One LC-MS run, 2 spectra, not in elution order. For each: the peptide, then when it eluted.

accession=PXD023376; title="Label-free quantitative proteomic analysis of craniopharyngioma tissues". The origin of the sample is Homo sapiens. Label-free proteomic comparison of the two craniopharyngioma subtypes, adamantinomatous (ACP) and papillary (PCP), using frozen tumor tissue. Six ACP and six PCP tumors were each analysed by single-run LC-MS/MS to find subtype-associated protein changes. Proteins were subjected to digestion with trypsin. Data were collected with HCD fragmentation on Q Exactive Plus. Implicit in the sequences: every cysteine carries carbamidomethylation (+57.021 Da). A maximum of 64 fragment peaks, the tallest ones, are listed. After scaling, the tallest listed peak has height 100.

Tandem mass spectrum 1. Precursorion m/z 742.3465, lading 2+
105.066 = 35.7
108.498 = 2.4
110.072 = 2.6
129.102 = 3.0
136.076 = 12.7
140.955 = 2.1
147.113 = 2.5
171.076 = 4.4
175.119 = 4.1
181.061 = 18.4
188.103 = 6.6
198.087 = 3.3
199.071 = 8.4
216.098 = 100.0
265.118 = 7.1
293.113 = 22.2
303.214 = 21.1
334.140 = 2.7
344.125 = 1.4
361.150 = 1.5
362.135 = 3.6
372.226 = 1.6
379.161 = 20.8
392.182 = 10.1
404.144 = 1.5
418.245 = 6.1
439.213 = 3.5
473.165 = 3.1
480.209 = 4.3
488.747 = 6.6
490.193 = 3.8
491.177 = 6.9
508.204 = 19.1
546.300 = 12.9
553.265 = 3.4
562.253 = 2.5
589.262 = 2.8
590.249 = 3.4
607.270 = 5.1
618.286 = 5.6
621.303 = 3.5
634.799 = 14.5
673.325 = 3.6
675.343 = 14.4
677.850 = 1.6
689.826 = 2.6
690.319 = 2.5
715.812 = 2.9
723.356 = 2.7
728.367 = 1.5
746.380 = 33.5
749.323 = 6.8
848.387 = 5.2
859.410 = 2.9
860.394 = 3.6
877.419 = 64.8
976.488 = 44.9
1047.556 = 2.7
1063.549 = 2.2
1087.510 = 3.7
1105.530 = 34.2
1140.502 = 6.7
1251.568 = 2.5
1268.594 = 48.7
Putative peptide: SQYEVMAEQN[Deamidated]RK
Chance of being right: 99%
Marked peaks: y_1 = 147.113, y_2 = 303.214, y_3 = 418.245, y_4 = 546.300, y_5 = 675.343, y_6 = 746.380, y_7 = 877.419, y_7^2 = 439.213, y_8 = 976.488, y_8^2 = 488.747, y_9 = 1105.530, y_9^2 = 553.265, y_10 = 1268.594, y_10^2 = 634.799, b_2 = 216.098, b_3 = 379.161, b_4 = 508.204, b_5 = 607.270, y_1-H2O = 129.102, y_6-H2O = 728.367, y_7-H2O = 859.410, y_7-NH3 = 860.394, y_9-H2O = 1087.510, y_10-NH3 = 1251.568, y_11-H2O^2 = 689.826, y_11-NH3^2 = 690.319, b_2-H2O = 198.087, b_2-NH3 = 199.071, b_3-H2O = 361.150, b_3-NH3 = 362.135, b_4-H2O = 490.193, b_4-NH3 = 491.177, b_5-H2O = 589.262, b_5-NH3 = 590.249, a_2 = 188.103, a_4 = 480.209, int(YE-CO) = 265.118, int(YE) = 293.113, int(YEV) = 392.182, imm(Y) = 136.076
Elution time: 25.3 minutes

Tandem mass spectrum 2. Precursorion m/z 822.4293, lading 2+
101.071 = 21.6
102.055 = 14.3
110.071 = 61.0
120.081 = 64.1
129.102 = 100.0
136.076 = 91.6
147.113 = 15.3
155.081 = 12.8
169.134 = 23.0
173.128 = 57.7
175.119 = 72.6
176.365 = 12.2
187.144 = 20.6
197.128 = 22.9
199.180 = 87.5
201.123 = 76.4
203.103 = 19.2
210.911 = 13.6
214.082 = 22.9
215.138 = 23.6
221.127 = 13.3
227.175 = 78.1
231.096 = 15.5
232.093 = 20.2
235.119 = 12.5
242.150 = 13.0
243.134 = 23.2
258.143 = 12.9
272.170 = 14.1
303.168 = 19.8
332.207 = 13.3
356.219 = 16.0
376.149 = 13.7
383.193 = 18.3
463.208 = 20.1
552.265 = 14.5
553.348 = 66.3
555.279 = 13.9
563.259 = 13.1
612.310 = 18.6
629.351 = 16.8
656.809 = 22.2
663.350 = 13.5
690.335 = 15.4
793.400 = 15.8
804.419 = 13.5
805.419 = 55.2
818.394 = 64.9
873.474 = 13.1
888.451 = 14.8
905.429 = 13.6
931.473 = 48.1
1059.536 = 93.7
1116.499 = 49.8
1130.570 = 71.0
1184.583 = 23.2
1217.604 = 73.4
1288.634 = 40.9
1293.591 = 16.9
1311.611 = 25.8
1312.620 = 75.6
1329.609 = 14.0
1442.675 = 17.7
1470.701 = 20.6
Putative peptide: ILEASAGAIQNLCAGR
Chance of being right: 99%
Marked peaks: y_1 = 175.119, y_4 = 463.208, y_6 = 690.335, y_7 = 818.394, y_8 = 931.473, y_10 = 1059.536, y_11 = 1130.570, y_12 = 1217.604, y_13 = 1288.634, b_2 = 227.175, b_3 = 356.219, a_2 = 199.180, int(GAI) = 242.150, imm(Q) = 101.071, imm(E) = 102.055
Elution time: 93.6 minutes